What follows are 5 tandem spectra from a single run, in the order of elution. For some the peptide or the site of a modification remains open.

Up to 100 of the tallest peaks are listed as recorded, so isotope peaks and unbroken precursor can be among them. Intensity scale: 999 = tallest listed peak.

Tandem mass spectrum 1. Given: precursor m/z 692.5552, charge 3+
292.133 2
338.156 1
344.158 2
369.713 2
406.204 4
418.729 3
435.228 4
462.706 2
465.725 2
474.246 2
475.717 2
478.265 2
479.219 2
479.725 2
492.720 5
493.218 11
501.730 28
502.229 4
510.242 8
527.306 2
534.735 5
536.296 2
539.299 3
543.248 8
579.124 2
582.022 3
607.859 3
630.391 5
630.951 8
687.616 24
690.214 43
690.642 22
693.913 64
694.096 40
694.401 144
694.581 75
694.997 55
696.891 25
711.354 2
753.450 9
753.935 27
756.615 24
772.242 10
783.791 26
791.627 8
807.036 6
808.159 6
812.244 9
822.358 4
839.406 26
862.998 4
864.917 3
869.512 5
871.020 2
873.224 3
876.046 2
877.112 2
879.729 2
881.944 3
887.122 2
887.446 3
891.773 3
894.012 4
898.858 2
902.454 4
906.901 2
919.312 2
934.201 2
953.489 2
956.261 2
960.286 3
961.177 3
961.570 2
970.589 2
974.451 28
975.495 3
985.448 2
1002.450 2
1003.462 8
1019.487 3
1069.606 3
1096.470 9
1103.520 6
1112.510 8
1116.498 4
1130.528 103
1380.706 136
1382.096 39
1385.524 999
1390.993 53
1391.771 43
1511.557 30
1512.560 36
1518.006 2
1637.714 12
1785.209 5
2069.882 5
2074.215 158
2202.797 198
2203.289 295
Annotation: none made
Suggested sequence: unknown

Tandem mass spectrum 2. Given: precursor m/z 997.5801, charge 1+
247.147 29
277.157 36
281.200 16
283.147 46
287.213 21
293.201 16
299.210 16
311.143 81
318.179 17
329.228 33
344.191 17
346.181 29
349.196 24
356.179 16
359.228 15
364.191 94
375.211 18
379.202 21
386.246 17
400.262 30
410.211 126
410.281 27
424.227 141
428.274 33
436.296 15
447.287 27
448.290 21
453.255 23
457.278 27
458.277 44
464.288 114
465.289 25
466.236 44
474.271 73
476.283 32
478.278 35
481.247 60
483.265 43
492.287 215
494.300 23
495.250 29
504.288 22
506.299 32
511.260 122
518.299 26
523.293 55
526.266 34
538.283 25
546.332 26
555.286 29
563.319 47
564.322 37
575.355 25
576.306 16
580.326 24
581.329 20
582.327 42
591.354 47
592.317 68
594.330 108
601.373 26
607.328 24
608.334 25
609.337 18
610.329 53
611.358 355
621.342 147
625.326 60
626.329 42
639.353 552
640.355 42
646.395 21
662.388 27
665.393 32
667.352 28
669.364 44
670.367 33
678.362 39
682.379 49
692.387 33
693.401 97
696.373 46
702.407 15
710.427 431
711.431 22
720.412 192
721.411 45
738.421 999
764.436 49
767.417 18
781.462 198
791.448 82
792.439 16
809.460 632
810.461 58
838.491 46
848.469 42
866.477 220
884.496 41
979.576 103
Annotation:
359.228: y4+
506.299: y5+ +F
669.364: y6+ +Y
492.287: b4+
639.353: b5+ +F
738.421: b6+ +V
809.460: b7+ +A
866.477: b8+ +G
474.271: b4-H2O+
621.342: b5-H2O+
720.412: b6-H2O+
791.448: b7-H2O+
792.439: b7-NH3+
848.469: b8-H2O+
464.288: a4+
611.358: a5+
710.427: a6+
781.462: a7+
838.491: a8+
247.147: int. FV
277.157: int. IY
283.147: int. YF-CO
311.143: int. YF
318.179: int. FVA
346.181: int. SIY-H2O
364.191: int. SIY
410.211: int. YFV
424.227: int. IYF
481.247: int. YFVA
511.260: int. SIYF
523.293: int. IYFV
465.289: a4+ M+1
640.355: b5+ M+1
670.367: y6+ M+1
711.431: a6+ M+1
721.411: b6-H2O+ M+1
810.461: b7+ M+1
Suggested sequence: KSIYFVAGL
Conf.: very likely, 95%
Precursor mass error: +8.4 ppm; Matched intensity: 72%; Bond coverage: 6 of 8; Species: Homo sapiens

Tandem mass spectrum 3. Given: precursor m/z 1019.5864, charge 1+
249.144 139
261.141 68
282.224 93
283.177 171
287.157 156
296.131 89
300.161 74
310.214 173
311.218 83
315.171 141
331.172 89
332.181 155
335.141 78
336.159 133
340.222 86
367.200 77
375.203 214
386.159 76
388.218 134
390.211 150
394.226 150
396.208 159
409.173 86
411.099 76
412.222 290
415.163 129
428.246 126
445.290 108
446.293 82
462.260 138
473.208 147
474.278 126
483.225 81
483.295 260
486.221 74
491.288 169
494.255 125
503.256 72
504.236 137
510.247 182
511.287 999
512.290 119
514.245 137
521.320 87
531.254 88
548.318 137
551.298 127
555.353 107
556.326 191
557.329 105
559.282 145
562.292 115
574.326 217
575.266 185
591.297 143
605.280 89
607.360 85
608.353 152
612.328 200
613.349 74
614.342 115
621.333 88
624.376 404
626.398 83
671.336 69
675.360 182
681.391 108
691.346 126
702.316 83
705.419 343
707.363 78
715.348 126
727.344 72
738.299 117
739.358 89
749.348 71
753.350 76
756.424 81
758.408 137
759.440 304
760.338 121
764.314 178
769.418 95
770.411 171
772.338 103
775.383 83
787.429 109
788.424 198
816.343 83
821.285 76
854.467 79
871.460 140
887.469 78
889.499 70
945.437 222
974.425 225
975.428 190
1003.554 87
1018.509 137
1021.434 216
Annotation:
396.208: y3+ +YTI
608.353: y5+ +VI
705.419: y6+ +P
315.171: b3+ +SLN
412.222: b4+ +P
511.287: b5+ +V
624.376: b6+ +I
787.429: b7+ +Y
491.288: y4-H2O+
494.255: b5-NH3+
607.360: b6-NH3+
769.418: b7-H2O+
770.411: b7-NH3+
871.460: b8-NH3+
483.295: a5+
759.440: a7+
310.214: int. PVI
574.326: int. PVIYT
311.218: int. PVI M+1
512.290: b5+ M+1
Suggested sequence: SLNPVIYTI
Conf.: very likely, 95%
Precursor mass error: +9.0 ppm; Matched intensity: 32%; Bond coverage: 5 of 8

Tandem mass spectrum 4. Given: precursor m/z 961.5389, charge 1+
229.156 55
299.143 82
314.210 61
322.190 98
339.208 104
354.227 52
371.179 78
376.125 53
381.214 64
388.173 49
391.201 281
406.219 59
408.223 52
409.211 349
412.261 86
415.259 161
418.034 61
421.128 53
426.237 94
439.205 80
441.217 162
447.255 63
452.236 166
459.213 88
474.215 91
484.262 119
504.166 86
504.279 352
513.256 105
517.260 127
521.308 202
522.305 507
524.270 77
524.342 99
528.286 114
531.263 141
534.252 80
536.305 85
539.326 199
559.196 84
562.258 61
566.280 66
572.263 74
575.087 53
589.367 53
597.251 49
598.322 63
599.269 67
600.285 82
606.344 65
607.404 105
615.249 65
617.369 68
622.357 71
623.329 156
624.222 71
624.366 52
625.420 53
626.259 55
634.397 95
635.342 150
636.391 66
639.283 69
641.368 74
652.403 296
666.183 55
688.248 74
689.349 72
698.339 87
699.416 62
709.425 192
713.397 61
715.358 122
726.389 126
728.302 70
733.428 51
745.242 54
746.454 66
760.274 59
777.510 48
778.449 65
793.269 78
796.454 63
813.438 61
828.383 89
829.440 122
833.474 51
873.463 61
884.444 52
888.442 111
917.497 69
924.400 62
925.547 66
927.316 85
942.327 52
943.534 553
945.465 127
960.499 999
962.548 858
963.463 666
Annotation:
536.305: y5+
623.329: y6+ +S
833.474: y8+ +PI
339.208: b3+ +QPI
426.237: b4+ +S
539.326: b5+ +L
652.403: b6+ +L
709.425: b7+ +G
796.454: b8+ +S
408.223: b4-H2O+
409.211: b4-NH3+
521.308: b5-H2O+
522.305: b5-NH3+
634.397: b6-H2O+
778.449: b8-H2O+
943.534: precursor-H2O+
314.210: int. ISL
524.342: int. PISLL
Suggested sequence: QPISLLGSF
Conf.: very likely, 95%
Precursor mass error: +3.7 ppm; Matched intensity: 26%; Bond coverage: 7 of 8

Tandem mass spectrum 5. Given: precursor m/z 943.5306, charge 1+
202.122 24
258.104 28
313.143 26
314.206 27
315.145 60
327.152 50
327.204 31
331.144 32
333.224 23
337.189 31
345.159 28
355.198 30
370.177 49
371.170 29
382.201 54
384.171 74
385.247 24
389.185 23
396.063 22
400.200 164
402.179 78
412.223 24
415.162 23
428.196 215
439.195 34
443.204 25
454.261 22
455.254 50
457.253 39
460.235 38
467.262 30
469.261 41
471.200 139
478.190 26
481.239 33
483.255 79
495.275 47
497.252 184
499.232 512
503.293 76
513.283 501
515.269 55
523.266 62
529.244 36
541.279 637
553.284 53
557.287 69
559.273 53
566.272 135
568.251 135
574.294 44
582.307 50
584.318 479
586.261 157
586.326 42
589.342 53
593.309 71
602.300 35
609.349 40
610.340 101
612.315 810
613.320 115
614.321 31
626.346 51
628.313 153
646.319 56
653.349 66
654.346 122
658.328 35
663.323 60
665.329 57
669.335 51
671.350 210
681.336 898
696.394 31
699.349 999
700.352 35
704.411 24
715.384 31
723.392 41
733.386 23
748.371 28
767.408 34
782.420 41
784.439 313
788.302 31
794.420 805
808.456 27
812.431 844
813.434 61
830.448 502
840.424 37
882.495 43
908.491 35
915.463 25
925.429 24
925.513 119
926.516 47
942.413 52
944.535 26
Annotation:
589.342: y5+
733.386: y7+ +SG
830.448: y8+ +P
355.198: b4+
541.279: b5+ +W
612.315: b6+ +A
699.349: b7+ +S
812.431: b8+ +I
314.206: y3-H2O+
385.247: y4-H2O+
715.384: y7-H2O+
337.189: b4-H2O+
523.266: b5-H2O+
681.336: b7-H2O+
794.420: b8-H2O+
327.204: a4+
513.283: a5+
584.318: a6+
671.350: a7+
784.439: a8+
925.513: precursor-H2O+
315.145: int. GWA
331.144: int. SGW
345.159: int. WAS
402.179: int. SGWA
428.196: int. PSGW
499.232: int. PSGWA
586.261: int. PSGWAS
613.320: b6+ M+1
614.321: b6+ M+2
700.352: b7+ M+1
813.434: b8+ M+1
926.516: precursor-H2O+ M+1
Suggested sequence: LPSGWASIL
Conf.: very likely, 95%
Precursor mass error: +6.2 ppm; Matched intensity: 71%; Bond coverage: 7 of 8; Species: Homo sapiens

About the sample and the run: Derived from Homo sapiens. Conditions of this sample: material: pancreatic islets; clinical group: non-diabetic donor; treatment: none (untreated); extract: HLA class I-bound peptides (W6/32 immunoprecipitation). The peptides went into the measurement without being digested by a protease. Spectrometer: timsTOF SCP.